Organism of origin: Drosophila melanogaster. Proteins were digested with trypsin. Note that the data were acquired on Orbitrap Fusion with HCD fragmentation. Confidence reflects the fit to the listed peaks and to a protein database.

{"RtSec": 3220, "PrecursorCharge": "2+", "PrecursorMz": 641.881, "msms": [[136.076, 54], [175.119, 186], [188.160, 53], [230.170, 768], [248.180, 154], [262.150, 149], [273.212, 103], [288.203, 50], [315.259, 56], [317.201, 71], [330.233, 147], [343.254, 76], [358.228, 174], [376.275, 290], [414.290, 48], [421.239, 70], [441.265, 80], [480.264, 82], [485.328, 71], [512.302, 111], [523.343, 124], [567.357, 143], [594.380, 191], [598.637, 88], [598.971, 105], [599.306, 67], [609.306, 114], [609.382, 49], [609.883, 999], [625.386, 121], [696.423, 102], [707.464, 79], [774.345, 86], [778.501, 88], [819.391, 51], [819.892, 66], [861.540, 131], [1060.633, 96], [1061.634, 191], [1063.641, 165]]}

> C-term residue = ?
Lysine, written K.

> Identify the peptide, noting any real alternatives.
(+229.16)-QM(+15.99)AIAFK(+229.16) (prob. 99%)

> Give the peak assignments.
230.17: tag ion | 330.23: a(1)+ | 358.23: b(1)+ | 376.28: y(1)+ | 441.27: b(2)-CH4SO+ | 512.30: b(3)-CH4SO+ | 523.34: y(2)+ | 594.38: y(3)+ | 609.88: prec-CH4SO++ | 625.39: b(4)-CH4SO+ | 696.42: b(5)-CH4SO+ | 707.46: y(4)+ | 778.50: y(5)+ | 861.54: y(6)-CH4SO+

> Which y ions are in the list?
y1, y2, y3, y4 and y5.

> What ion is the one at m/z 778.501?
The annotation at m/z 778.501 is y(5)+, which stands for the last 5 residues (AIAFK), charge 1+.